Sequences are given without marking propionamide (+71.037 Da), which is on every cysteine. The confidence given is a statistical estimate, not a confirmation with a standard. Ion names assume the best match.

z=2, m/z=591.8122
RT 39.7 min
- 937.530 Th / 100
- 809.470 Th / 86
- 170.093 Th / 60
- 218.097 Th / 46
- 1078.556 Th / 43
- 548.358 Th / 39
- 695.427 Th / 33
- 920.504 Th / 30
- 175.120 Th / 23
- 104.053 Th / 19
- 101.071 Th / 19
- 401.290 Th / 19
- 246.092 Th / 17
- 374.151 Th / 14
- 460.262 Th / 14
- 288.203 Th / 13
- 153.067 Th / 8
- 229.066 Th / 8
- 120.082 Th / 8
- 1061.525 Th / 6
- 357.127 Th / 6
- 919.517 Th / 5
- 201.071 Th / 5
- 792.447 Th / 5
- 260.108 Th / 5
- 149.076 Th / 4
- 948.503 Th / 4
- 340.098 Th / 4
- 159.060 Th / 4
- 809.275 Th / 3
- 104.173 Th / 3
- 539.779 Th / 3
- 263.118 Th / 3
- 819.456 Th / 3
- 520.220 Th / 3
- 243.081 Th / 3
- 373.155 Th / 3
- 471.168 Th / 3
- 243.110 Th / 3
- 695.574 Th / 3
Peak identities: 175.12 = y(1), 288.20 = y(2), 401.29 = y(3), 548.36 = y(4), 695.43 = y(5), 809.47 = y(6), 937.53 = y(7), 246.09 = b(2), 374.15 = b(3), 792.45 = y(6)-NH3, 920.50 = y(7)-NH3, 229.07 = b(2)-NH3, 357.13 = b(3)-NH3, 471.17 = b(4)-NH3, 218.10 = a(2), 243.11 = QN internal, 260.11 = MQ internal, 101.07 = imm(Q), 104.05 = imm(M), 120.08 = imm(F)
Candidate peptides:
1) NMQNFFLLR (prob. 0.99)
Monoisotopic mass: 1181.6015 Da | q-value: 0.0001 | Measured neutral mass: 1181.610 Da | Order taken from the database: N1-M2

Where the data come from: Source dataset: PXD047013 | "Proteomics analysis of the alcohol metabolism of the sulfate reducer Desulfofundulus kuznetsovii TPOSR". Source species: Desulfofundulus sp. TPOSR. The digesting enzyme was trypsin. The peptide ions were fragmented by HCD; the mass spectrometer was Orbitrap Exploris 480.